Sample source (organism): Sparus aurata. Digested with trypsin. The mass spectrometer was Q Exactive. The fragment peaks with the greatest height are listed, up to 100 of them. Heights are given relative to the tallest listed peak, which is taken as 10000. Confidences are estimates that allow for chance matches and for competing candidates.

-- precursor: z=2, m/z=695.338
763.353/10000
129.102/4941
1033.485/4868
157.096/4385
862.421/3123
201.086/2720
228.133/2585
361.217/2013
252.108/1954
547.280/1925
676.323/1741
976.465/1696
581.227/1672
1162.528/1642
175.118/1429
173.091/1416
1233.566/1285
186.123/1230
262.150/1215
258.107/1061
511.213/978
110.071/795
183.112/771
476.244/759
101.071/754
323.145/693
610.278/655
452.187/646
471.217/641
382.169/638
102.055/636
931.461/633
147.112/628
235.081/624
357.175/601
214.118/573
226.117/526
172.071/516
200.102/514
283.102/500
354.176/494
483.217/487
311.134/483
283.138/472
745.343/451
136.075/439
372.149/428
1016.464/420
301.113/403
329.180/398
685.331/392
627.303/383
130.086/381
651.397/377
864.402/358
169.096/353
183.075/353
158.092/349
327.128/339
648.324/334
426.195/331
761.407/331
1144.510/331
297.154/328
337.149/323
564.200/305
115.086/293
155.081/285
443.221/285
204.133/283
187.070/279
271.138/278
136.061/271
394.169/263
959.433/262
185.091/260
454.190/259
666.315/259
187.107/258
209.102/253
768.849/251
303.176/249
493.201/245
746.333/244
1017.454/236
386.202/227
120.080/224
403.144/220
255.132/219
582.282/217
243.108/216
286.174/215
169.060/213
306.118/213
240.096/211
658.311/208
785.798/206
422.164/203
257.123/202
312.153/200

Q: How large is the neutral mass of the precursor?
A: Evaluating 2 × (m/z − 1.00728) gives 1388.661 Da.

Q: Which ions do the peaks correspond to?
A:
763.353  y7
129.102  a2
1033.485  y10
157.096  b2
862.421  y8
201.086  int(AE)
228.133  b3
361.217  y3
547.280  y5
676.323  y6
976.465  y9
1162.528  y11
175.118  y1
173.091  int(AE-CO)
1233.566  y12
186.123  int(NV-CO)
262.150  y2
258.107  int(AEG)
511.213  b6-NH3
476.244  y4
610.278  b7-NH3
102.055  imm. E
357.175  b4
214.118  int(NV)
172.071  int(GN)
283.102  int(EGN-H2O)
745.343  y7-H2O
372.149  int(AEGN)
1016.464  y10-NH3
301.113  int(EGN)
329.180  a4
627.303  b7
169.096  int(VS-H2O)
183.075  int(AE-H2O)
158.092  y1-NH3
1144.510  y11-H2O
187.070  int(EG)
271.138  int(GNV)
959.433  y9-NH3
187.107  int(VS)
746.333  y7-NH3
403.144  int(SEAD)
169.060  int(EG-H2O)
240.096  int(AEG-H2O)
658.311  y6-H2O

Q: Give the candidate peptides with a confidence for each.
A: GVAEGNVSEADVSR - 90%

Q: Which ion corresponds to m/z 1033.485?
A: At m/z 1033.485 the ion is y10, which denotes the last 10 residues (GNVSEADVSR), charge 1+.

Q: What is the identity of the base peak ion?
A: m/z 763.353 corresponds to y7, i.e. the last 7 residues (SEADVSR), charge 1+.

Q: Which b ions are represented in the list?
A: b2, b3, b4 and b7.

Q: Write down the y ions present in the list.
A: y1, y2, y3, y4, y5, y6, y7, y8, y9, y10, y11 and y12.